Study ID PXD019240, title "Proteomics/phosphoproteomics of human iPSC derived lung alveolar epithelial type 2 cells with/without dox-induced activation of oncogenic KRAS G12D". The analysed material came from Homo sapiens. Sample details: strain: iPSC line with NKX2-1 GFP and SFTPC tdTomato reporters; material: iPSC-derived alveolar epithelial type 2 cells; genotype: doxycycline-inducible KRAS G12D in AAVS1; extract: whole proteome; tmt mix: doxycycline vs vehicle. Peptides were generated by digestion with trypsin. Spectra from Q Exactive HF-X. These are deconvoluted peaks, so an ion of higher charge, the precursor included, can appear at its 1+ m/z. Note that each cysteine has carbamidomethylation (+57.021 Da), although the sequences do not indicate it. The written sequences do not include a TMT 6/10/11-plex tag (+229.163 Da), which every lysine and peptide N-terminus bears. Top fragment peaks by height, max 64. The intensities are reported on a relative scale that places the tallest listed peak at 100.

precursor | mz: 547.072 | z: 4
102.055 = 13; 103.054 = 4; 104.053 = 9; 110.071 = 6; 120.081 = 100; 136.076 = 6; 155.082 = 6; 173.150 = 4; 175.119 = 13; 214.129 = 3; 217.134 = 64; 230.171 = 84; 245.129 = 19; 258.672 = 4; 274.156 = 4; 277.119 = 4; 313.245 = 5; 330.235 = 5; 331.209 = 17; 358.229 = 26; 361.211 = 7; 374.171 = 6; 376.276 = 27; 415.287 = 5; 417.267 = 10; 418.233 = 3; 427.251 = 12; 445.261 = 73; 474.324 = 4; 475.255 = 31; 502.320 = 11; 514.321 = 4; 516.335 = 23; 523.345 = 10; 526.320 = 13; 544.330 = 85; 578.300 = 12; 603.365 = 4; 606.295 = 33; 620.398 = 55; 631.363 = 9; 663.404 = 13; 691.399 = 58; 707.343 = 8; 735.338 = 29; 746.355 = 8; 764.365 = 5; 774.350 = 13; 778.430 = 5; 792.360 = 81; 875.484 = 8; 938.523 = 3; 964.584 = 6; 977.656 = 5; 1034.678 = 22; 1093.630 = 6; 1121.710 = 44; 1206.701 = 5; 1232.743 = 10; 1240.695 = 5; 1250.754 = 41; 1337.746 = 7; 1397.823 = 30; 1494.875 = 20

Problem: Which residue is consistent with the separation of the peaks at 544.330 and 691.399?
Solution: With a residue mass of 147.068, phenylalanine (F) matches the gap of 147.069.

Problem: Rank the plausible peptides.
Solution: QSVFPFESGKPFK [firm, 99%]

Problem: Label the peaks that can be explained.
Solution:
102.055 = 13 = E immonium; 103.054 = 4 = n/a; 104.053 = 9 = n/a; 110.071 = 6 = n/a; 120.081 = 100 = F immonium; 136.076 = 6 = n/a; 155.082 = 6 = n/a; 173.150 = 4 = n/a; 175.119 = 13 = n/a; 214.129 = 3 = n/a; 217.134 = 64 = int. FP-CO; 230.171 = 84 = intact tag; 245.129 = 19 = int. FP; 258.672 = 4 = n/a; 274.156 = 4 = n/a; 277.119 = 4 = int. FE; 313.245 = 5 = n/a; 330.235 = 5 = a1; 331.209 = 17 = n/a; 358.229 = 26 = b1; 361.211 = 7 = n/a; 374.171 = 6 = int. PFE; 376.276 = 27 = y1; 415.287 = 5 = int. GK; 417.267 = 10 = a2; 418.233 = 3 = n/a; 427.251 = 12 = b2-H2O; 445.261 = 73 = b2; 474.324 = 4 = n/a; 475.255 = 31 = n/a; 502.320 = 11 = int. SGK; 514.321 = 4 = n/a; 516.335 = 23 = a3; 523.345 = 10 = y2; 526.320 = 13 = b3-H2O; 544.330 = 85 = b3; 578.300 = 12 = n/a; 603.365 = 4 = y3-NH3; 606.295 = 33 = n/a; 620.398 = 55 = y3; 631.363 = 9 = int. ESGK; 663.404 = 13 = a4; 691.399 = 58 = b4; 707.343 = 8 = n/a; 735.338 = 29 = n/a; 746.355 = 8 = n/a; 764.365 = 5 = n/a; 774.350 = 13 = n/a; 778.430 = 5 = n/a; 792.360 = 81 = n/a; 875.484 = 8 = int. PFESGK; 938.523 = 3 = n/a; 964.584 = 6 = n/a; 977.656 = 5 = y4; 1034.678 = 22 = y5; 1093.630 = 6 = n/a; 1121.710 = 44 = y6; 1206.701 = 5 = n/a; 1232.743 = 10 = y7-H2O; 1240.695 = 5 = n/a; 1250.754 = 41 = y7; 1337.746 = 7 = n/a; 1397.823 = 30 = y8; 1494.875 = 20 = y9

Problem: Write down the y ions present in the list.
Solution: y1, y2, y3, y4, y5, y6, y7, y8 and y9.

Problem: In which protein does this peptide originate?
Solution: Galectin-3 (LGALS3, P17931), residues 187 to 199.

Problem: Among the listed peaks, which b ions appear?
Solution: b1, b2, b3 and b4.